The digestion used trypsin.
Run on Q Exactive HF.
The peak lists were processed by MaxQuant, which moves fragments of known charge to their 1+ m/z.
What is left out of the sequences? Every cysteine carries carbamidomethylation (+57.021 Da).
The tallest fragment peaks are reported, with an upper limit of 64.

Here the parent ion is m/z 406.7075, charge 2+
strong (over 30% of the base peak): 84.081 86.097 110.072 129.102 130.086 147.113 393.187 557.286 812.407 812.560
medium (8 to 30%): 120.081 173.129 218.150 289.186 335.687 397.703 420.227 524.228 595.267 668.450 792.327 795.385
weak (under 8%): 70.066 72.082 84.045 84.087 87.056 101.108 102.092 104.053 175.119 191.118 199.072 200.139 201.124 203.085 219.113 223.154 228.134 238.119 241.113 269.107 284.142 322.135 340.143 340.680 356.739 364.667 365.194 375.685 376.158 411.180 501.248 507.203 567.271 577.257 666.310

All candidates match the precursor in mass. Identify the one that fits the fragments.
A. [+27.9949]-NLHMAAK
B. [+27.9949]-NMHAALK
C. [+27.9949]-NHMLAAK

A, peptide [+27.9949]-NLHMAAK.

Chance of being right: 0.85
Peak assignments: y1 = 147.113; y2 = 218.150; y3 = 289.186; y4 = 420.227; y5 = 557.286; y6(2+) = 335.687; b3 = 393.187; b4 = 524.228; b5 = 595.267; y1-H2O = 129.102; y1-NH3 = 130.086; y2-H2O = 200.139; y2-NH3 = 201.124; b2-H2O = 238.119; b3-NH3 = 376.158; b4-NH3 = 507.203; b5-H2O = 577.257; a2 = 228.134; a3 = 365.194; a5 = 567.271; prec-H2O(2+) = 397.703; prec = 812.407; int MA = 203.085; int HM-CO = 241.113; int HM = 269.107; int HMA = 340.143; int HMAA = 411.180; immonium K-NH3 = 84.081; immonium L/I = 86.097; immonium N = 87.056; immonium K = 101.108; immonium M = 104.053; immonium H = 110.072